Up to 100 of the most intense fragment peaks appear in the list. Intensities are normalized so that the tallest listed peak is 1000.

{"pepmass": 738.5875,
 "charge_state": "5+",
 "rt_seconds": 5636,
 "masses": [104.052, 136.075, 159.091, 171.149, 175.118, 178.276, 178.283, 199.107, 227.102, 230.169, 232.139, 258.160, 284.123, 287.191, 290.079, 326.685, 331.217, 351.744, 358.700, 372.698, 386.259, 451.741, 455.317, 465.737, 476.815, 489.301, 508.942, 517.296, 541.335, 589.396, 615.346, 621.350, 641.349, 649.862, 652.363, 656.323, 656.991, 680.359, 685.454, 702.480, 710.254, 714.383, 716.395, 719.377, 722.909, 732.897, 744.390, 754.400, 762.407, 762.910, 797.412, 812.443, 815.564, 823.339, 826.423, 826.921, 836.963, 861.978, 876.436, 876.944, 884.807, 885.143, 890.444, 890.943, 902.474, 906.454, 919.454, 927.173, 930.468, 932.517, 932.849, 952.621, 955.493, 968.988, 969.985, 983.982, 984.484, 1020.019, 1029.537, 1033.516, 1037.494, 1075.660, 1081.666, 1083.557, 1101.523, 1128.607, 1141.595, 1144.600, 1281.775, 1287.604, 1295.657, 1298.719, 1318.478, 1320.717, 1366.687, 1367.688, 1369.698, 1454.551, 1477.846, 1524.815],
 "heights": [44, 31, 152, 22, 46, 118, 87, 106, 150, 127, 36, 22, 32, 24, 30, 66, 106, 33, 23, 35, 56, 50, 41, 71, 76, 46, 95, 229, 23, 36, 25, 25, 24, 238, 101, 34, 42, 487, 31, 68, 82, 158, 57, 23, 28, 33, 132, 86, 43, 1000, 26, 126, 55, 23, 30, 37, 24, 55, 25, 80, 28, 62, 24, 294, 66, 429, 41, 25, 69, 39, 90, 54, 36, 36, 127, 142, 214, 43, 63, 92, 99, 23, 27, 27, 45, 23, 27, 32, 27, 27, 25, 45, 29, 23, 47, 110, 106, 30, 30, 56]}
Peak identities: y1 (175.118) | y2 (232.139) | y3 (589.396) | y4 (702.480) | y4 2+ (351.744) | y5 (815.564) | y6 (952.621) | y6 2+ (476.815) | y7 (1081.666) | y7 2+ (541.335) | y8 2+ (621.350) | y9 (1298.719) | y9 2+ (649.862) | y10 2+ (714.383) | y11 (1524.815) | y11 2+ (762.910) | y11 3+ (508.942) | y12 2+ (812.443) | y13 2+ (861.978) | y18 3+ (884.807) | b1 (331.217) | b2 (517.296) | b3 (680.359) | b5 (906.454) | b6 (1037.494) | b9 2+ (826.423) | b10 2+ (890.943) | b11 2+ (983.982) | b12 2+ (1033.516) | y4-NH3 (685.454) | y9-NH3 2+ (641.349) | y11-NH3 2+ (754.400) | a2 (489.301) | a3 (652.363) | int(PE-CO) (199.107) | int(PE) (227.102) | int(PEG) (284.123) | int(C[Carbamidomethyl]E) (290.079) | int(PK[TMT6plex]) (455.317) | int(PK[TMT6plex]C[Carbamidomethyl]) (615.346) | int(PEGC[Carbamidomethyl]EH) (710.254) | int(PK[TMT6plex]C[Carbamidomethyl]E) (744.390) | int(PK[TMT6plex]C[Carbamidomethyl]EW) (930.468) | int(PK[TMT6plex]C[Carbamidomethyl]EWV) (1029.537) | imm M (104.052) | imm Y (136.075) | imm W (159.091) | tag ion (230.169) | b9 2+ 13C (826.921) | y18 3+ 13C (885.143) | b11 2+ 13C (984.484)
Proposed sequence: [TMT6plex]-TWYPEMPK[TMT6plex]C[Carbamidomethyl]EWVVPEGC[Carbamidomethyl]EHILK[TMT6plex]GR
Probability: 0.99
Competing matches: none
Mods: a TMT 6/10/11-plex tag on the N-terminus, a TMT 6/10/11-plex tag on K8, carbamidomethylation on C9, carbamidomethylation on C17 and a TMT 6/10/11-plex tag on K22
Error: +1.0 ppm
Bond coverage: 20 of 23
Protein match: Complement component 4 binding protein alpha (LOC100855476, A0A8C0YYV5)
Protein positions: 539-562

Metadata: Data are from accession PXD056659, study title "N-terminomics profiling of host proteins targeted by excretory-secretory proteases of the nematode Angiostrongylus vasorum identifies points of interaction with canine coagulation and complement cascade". Species in the dataset: Canis lupus familiaris and Angiostrongylus vasorum. Conditions of this sample: material: serum; health: healthy; tmt channels: Angiostrongylus vasorum ESP-treated and PBS control, 5 dogs each; extract: post-polymer N-terminal peptides (TAILS). Digested with trypsin. The instrument in this experiment was Orbitrap Fusion Lumos; ions were fragmented by HCD.